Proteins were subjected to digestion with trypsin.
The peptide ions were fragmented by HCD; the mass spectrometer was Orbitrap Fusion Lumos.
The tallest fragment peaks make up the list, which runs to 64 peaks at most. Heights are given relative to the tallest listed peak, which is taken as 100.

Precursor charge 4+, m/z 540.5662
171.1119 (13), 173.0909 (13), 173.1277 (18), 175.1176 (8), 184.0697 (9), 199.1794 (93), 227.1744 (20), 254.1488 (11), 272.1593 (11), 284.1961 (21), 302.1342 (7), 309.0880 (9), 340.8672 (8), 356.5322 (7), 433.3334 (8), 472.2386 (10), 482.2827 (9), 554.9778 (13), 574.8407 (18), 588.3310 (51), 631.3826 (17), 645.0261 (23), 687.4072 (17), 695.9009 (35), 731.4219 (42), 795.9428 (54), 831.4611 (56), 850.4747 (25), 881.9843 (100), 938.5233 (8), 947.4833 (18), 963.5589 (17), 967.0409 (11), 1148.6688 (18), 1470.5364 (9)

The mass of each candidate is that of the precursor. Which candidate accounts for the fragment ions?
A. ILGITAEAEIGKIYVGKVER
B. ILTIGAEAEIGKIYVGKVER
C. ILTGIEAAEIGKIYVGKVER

The answer is ILGITAEAEIGKIYVGKVER, option A.

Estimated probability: 99%
Fragment assignments: 881.9843 [y16^2], 199.1794 [a2], 831.4611 [y15^2], 795.9428 [y14^2], 588.3310 [y16^3], 731.4219 [y13^2], 695.9009 [y12^2], 850.4747 [y7], 645.0261 [y18^3], 284.1961 [b3], 227.1744 [b2], 1148.6688 [y10], 574.8407 [y10^2], 963.5589 [y8], 687.4072 [y6], 631.3826 [y11^2], 171.1119 [int LG], 173.0909 [int TA], 272.1593 [int GIT], 254.1488 [int GIT-H2O], 967.0409 [y18^2], 482.2827 [y8^2], 938.5233 [y17^2], 175.1176 [y1], 302.1342 [int TAE]